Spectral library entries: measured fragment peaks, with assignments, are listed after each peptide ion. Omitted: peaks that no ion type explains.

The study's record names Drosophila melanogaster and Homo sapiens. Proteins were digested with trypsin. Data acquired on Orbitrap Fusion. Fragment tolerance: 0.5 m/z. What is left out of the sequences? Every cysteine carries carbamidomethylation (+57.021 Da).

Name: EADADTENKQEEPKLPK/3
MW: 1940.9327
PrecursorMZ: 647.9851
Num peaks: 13
129.04 999 y1-H2O
147.02 176 y1
173.07 200 a2
182.96 188 b2-H2O
201.05 229 b2
226.09 428 y2-H2O
244.12 556 y2
298.07 303 b3-H2O
582.23 286 y5
585.21 212 b6-H2O
642.00 606 p-H2O 3+
670.69 234 y11 2+
871.26 293 y15 2+
Match confidence: very high

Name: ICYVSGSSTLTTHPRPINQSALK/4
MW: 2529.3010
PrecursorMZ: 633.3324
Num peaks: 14
562.44 69 y10 2+
660.48 37 y6
681.44 62 y12 2+
731.98 139 y13 2+
788.48 77 y14 2+
838.95 84 y15 2+
882.72 179 y16 2+
926.22 111 y17 2+
954.78 225 y18 2+
989.28 87 y19-H2O 2+
998.38 999 y19 2+
1047.78 133 y20 2+
1123.58 51 y10
1124.56 34 y10 M+1
Match confidence: very high

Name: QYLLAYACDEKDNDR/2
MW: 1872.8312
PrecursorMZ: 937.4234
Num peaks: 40
136.04 106 imm. Y
175.08 330 y1
264.04 415 a2
274.06 154 b2-H2O
292.08 558 b2
387.15 243 b3-H2O
388.09 422 b3-NH3
404.14 380 y3
405.14 710 b3
406.12 186 b3 M+1
490.29 94 a4
500.22 111 b4-H2O
501.18 361 b4-NH3 or y4-H2O
518.27 104 b4
519.17 260 y4
526.16 82 y8 2+
561.37 76 a5
571.28 100 b5-H2O
572.21 238 b5-NH3
573.24 84 b5-NH3 M+1
589.18 124 b5
643.31 161 y10 2+
647.23 128 y5
734.24 79 b6-H2O
735.49 317 y12 2+
776.27 181 y6
777.20 90 y6 M+1
791.85 161 y13 2+
873.22 117 y14 2+ or y7-H2O
891.22 165 y7
892.24 86 y7 M+1
928.58 999 p-H2O 2+
1051.25 268 y8
1052.25 128 y8 M+1
1105.31 122 y9-NH3
1122.34 499 y9
1123.32 410 y9 M+1
1285.39 236 y10
1286.33 101 y10 M+1
1356.50 90 y11
Match confidence: very high

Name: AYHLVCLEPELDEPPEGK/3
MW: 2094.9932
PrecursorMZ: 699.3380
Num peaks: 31
136.09 140 imm. Y
147.11 93 y1
204.17 152 y2
430.25 166 y4
485.21 371 b4
486.13 109 b4 M+1
507.18 116 y9 2+
509.21 123 y5-H2O
527.22 999 y5
528.15 275 y5 M+1
542.43 94 b9 2+
555.88 804 y10 2+
584.25 471 b5
585.19 180 b5 M+1
656.22 207 y6
657.19 103 y6 M+1
726.24 315 b6-H2O
727.24 152 b6-H2O M+1
744.28 301 b6
745.21 121 b6 M+1
771.26 345 y7
772.19 135 y7 M+1
857.32 221 b7
858.30 153 b7 M+1
884.35 343 y8
885.41 208 y8 M+1
986.35 327 b8
987.41 203 b8 M+1
1013.44 107 y9
1110.44 342 y10
1111.40 192 y10 M+1
Match confidence: very high

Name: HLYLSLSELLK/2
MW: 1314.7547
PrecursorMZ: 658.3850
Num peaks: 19
129.10 462 y1-H2O
136.07 383 imm. Y
147.06 422 y1
223.13 855 a2
242.11 242 y2-H2O
251.11 999 b2
260.14 368 y2
373.12 212 y3
396.15 192 b3-H2O
414.16 274 b3
589.29 176 y5
649.52 258 p-H2O 2+
789.35 235 y7
902.43 267 y8
943.35 253 b8
1056.42 179 b9
1065.48 791 y9
1066.46 540 y9 M+1
1178.59 266 y10
Match confidence: very high